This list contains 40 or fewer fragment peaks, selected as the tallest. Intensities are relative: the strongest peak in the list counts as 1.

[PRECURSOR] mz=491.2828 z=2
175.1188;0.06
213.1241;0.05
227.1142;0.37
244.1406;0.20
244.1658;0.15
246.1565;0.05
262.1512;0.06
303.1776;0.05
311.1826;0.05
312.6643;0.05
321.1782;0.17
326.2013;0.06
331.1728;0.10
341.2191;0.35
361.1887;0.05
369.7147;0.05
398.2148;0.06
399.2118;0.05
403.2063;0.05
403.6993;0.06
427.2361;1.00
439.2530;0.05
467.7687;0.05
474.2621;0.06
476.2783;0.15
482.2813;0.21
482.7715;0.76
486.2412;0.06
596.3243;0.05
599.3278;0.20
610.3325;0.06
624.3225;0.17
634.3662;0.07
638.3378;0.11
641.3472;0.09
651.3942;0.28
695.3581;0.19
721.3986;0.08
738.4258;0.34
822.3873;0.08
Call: SRSPGRPPK [98%]
Modified residues: none | Molecular formula: C41H72N16O12 | Monoisotopic mass: 980.5516 Da | Mass error: -0.5 ppm | Share of listed intensity explained: 61% | Backbone bonds with an ion: 4 of 8 | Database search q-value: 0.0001 | Protein match: Delta(14)-sterol reductase LBR (LBR, Q14739) | Residues: 84-92 | Species: Homo sapiens | Neutral mass: 980.551 Da | Order not shown by the fragments: S1-R2, P4-R6, P8-K9
Ions assigned:
175.1188;0.06 (?)
213.1241;0.05 (?)
227.1142;0.37 (b2-NH3)
244.1406;0.20 (b2)
244.1658;0.15 (y2)
246.1565;0.05 (?)
262.1512;0.06 (?)
303.1776;0.05 (a3)
311.1826;0.05 (int(PGR))
312.6643;0.05 (b6-NH3++)
321.1782;0.17 (b6++)
326.2013;0.06 (y6++)
331.1728;0.10 (b3)
341.2191;0.35 (y3)
361.1887;0.05 (b7-NH3++)
369.7147;0.05 (y7++)
398.2148;0.06 (int(RSPG))
399.2118;0.05 (?)
403.2063;0.05 (?)
403.6993;0.06 (?)
427.2361;1.00 (?)
439.2530;0.05 (y8-NH3++)
467.7687;0.05 (?)
474.2621;0.06 (?)
476.2783;0.15 (?)
482.2813;0.21 (precursor-H2O++)
482.7715;0.76 (precursor-NH3++)
486.2412;0.06 (?)
596.3243;0.05 (?)
599.3278;0.20 (?)
610.3325;0.06 (?)
624.3225;0.17 (b6-NH3)
634.3662;0.07 (y6-NH3)
638.3378;0.11 (?)
641.3472;0.09 (b6)
651.3942;0.28 (y6)
695.3581;0.19 (?)
721.3986;0.08 (y7-NH3)
738.4258;0.34 (y7)
822.3873;0.08 (?)

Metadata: The sample under study is from Homo sapiens. Sample details: strain: HEK 293 Jump In T-REx; material: cells; genotype: overexpression of strep-HA-tagged SLC15A3; treatment: doxycycline induction; dose: 1 µg/mL doxycycline; time: 24 h induction; medium: high-glucose DMEM with 10% FBS; extract: StrepTactin affinity purification. Protein cleavage by trypsin. Fragment spectra were generated by HCD and measured on Q Exactive.